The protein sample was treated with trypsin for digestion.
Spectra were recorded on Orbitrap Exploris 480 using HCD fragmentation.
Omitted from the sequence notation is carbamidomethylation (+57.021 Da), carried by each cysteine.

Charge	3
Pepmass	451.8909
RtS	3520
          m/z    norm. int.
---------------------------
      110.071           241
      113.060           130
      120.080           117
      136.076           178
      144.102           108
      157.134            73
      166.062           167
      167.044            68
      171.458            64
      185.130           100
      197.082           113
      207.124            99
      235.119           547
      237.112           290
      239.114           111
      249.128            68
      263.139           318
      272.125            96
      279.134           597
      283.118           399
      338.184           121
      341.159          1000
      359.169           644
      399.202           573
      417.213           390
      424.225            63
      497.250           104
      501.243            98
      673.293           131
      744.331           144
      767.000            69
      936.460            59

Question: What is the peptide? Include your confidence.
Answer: HTVYDGALPHPF (99%)

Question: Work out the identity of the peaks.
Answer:
263.139,y2+
497.250,y4+
249.128,y4++
239.114,b2+
338.184,b3+
501.243,b4+
673.293,b6+
744.331,b7+
936.460,b9-H2O+
110.071,Imm-H
120.080,Imm-F
136.076,Imm-Y

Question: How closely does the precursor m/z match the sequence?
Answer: The expected m/z is 451.8911, making the error -0.3 ppm.

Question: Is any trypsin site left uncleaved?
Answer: Zero.